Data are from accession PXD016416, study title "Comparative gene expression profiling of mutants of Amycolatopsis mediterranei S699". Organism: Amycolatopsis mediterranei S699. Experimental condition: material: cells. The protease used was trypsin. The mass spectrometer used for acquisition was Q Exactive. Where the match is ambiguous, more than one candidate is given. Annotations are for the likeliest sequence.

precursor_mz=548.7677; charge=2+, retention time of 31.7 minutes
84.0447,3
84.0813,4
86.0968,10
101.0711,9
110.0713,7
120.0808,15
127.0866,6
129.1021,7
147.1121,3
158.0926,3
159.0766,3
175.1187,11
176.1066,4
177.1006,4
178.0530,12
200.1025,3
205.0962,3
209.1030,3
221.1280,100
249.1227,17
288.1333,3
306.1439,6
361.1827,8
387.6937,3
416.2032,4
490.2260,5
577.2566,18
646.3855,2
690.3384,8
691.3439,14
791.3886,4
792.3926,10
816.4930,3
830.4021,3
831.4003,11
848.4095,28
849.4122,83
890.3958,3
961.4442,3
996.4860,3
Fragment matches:
y(1): 175.1187
y(3): 361.1827
y(4): 490.2260
y(5): 577.2566
y(6): 690.3384
y(7): 791.3886
y(8): 848.4095
b(2): 249.1227
b(3): 306.1439
y(1)-NH3: 158.0926
y(8)-H2O: 830.4021
b(3)-H2O: 288.1333
a(2): 221.1280
int. GT: 159.0766
int. FG-CO: 177.1006
int. FG: 205.0962
imm E-H2O: 84.0447
imm L/I: 86.0968
imm F: 120.0808
Peptide candidates: {"TFGTLSEGER": "almost certain, 99%"}
PTMs: none
Molecular formula: C46H73N13O18
Precursor mass error: +1.1 ppm
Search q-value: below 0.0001
Observed mass: 1095.521 Da